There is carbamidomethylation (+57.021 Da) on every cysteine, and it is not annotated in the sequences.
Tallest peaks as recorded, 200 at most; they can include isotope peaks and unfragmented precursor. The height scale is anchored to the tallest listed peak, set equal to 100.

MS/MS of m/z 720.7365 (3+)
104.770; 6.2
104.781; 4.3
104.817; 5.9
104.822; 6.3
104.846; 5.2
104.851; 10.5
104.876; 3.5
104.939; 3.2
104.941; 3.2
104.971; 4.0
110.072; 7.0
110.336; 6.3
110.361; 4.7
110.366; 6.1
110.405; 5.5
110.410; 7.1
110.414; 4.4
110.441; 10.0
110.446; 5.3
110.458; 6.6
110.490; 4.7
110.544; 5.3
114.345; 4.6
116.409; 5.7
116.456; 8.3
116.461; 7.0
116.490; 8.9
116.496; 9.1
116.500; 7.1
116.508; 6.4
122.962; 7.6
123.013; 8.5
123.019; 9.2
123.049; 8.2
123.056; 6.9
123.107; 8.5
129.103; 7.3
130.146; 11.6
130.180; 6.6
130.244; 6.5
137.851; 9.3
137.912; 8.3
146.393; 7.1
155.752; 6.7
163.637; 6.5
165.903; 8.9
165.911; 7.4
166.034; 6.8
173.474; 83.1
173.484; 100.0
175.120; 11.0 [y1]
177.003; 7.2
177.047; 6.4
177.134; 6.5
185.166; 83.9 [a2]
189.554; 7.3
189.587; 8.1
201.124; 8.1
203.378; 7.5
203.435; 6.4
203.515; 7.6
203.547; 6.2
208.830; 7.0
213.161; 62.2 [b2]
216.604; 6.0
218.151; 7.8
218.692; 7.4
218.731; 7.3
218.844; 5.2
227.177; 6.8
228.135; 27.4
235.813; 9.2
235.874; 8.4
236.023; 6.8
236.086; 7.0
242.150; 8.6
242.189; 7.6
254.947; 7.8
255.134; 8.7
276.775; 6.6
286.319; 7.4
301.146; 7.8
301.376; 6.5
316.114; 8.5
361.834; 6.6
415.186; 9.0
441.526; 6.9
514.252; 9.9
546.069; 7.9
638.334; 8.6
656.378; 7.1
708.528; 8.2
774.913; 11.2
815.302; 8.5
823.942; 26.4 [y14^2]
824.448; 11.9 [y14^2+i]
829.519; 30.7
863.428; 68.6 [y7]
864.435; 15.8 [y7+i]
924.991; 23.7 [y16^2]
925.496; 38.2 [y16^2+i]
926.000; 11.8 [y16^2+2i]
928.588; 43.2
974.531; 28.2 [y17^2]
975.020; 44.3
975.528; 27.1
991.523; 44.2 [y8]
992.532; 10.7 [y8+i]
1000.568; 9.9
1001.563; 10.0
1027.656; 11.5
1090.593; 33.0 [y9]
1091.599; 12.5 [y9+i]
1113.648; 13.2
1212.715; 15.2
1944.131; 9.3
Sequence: VIVTTVETNIVKPELDYAR [probable, 90%]
Modified residues: none; Chemical formula: C97H162N24O31; Calculated monoisotopic mass: 2159.1838 Da; Bond coverage: 7 of 18; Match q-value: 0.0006; Source protein: Radical SAM domain protein (DVU_0182, Q72FN1); Protein positions: 184-202; Species: Nitratidesulfovibrio vulgaris; Observed mass: 2159.188 Da
Probable co-eluting peptide: EADVVVGAVLITGAK/2 at m/z 721.42, with y2 218.151, b3 316.114, b4 415.186, b5 514.252, y9 829.519, y10 928.588, y11 1027.656

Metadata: The sample was taken from Nitratidesulfovibrio vulgaris str. Hildenborough. The protein sample was treated with trypsin for digestion. For these measurements the instrument was Orbitrap Fusion and fragmentation was done by HCD.